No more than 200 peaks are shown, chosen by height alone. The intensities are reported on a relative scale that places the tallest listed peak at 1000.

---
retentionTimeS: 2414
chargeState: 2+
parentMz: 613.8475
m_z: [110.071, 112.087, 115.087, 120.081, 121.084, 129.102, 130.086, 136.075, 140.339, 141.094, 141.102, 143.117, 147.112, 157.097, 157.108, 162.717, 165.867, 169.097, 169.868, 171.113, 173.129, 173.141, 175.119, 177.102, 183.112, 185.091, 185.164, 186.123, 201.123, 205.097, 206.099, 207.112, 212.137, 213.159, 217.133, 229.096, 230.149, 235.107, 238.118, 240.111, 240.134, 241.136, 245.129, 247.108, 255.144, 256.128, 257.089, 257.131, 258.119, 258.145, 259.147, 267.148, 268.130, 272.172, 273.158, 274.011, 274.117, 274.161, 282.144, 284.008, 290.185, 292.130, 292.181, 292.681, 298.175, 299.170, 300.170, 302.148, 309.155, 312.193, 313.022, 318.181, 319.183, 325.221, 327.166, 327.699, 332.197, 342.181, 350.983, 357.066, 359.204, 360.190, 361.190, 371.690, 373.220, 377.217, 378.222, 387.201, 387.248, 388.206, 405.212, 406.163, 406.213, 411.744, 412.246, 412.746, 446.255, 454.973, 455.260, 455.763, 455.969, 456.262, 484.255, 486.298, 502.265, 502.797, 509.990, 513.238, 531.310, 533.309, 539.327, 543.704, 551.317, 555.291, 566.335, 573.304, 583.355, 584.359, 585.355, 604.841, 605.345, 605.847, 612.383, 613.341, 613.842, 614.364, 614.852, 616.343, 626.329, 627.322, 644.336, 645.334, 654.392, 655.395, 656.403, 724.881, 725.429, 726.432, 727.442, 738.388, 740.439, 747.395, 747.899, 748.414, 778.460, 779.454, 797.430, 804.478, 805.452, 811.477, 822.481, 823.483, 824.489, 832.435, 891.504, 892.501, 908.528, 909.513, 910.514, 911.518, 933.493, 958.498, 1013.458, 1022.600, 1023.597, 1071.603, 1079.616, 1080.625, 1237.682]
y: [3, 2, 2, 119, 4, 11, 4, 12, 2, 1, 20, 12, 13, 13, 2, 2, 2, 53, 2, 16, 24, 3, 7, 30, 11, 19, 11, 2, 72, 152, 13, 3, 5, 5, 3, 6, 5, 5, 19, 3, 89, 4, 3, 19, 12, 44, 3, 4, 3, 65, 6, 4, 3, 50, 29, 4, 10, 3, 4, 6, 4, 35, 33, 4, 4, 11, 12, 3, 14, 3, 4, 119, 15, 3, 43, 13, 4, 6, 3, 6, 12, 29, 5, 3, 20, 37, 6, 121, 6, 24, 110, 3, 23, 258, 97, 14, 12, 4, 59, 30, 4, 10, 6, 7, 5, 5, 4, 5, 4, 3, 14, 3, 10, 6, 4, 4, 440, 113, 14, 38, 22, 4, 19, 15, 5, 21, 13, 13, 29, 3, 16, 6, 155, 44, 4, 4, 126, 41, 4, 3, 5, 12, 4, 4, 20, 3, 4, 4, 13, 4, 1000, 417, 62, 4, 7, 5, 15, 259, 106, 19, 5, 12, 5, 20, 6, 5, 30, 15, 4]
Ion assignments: 175.119 y1 +R; 272.172 y2 +P; 373.220 y3 +T; 486.298 y4 +L; 583.355 y5 +P; 654.392 y6 +A; 327.699 y6^2+; 725.429 y7 +A; 822.481 y8 +P; 411.744 y8^2+; 909.513 y9 +S; 455.260 y9^2+; 1022.600 y10 +L; 1079.616 y11 +G; 205.097 b2 +FG; 318.181 b3 +L; 405.212 b4 +S; 502.265 b5 +P; 573.304 b6 +A; 644.336 b7 +A; 157.108 y1-H2O; 255.144 y2-NH3; 804.478 y8-H2O; 805.452 y8-NH3; 891.504 y9-H2O; 446.255 y9-H2O^2+; 502.797 y10-H2O^2+; 531.310 y11-H2O^2+; 300.170 b3-H2O; 387.201 b4-H2O; 484.255 b5-H2O; 555.291 b6-H2O; 626.329 b7-H2O; 177.102 a2; 290.185 a3; 377.217 a4; 616.343 a7; 604.841 prec-H2O^2+; 141.102 int. PA-CO; 143.117 int. GL-CO; 157.097 int. SP-CO; 169.097 int. PA; 171.113 int. GL; 173.129 int. LS-CO; 183.112 int. LS-H2O; 185.091 int. SP; 201.123 int. LS; 238.118 int. SPA-H2O; 240.134 int. PAA; 256.128 int. SPA; 258.145 int. GLS; 298.175 int. LSP; 312.193 int. PLT; 327.166 int. SPAA; 551.317 int. PAAPLT; 112.087 R-NH3 immonium; 120.081 F immonium; 121.084 F immonium 13C; 206.099 b2 13C; 241.136 int. PAA 13C; 257.131 int. SPA 13C; 259.147 int. GLS 13C; 319.183 b3 13C; 378.222 a4 13C; 388.206 b4-H2O 13C; 406.213 b4 13C; 412.246 y8^2+ 13C; 412.746 y8^2+ 13C2; 455.763 y9^2+ 13C; 456.262 y9^2+ 13C2; 584.359 y5 13C; 605.345 prec-H2O^2+ 13C; 605.847 prec-H2O^2+ 13C2; 645.334 b7 13C; 655.395 y6 13C; 656.403 y6 13C2; 726.432 y7 13C; 727.442 y7 13C2; 823.483 y8 13C; 824.489 y8 13C2; 892.501 y9-H2O 13C; 910.514 y9 13C; 911.518 y9 13C2; 1023.597 y10 13C; 1080.625 y11 13C
Top hit: FGLSPAAPLTPR 99%
Formula: C57H91N15O15 | Calculated monoisotopic mass: 1225.6819 Da | Error: -1.2 ppm | Bond coverage: 11 of 11 | Protein match: Zinc transporter ZIP5 (SLC39A5, Q6ZMH5) | Organism: Homo sapiens | Order not fixed by the main ion series: none

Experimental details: Taxon: Homo sapiens. Method used for fragmentation: HCD.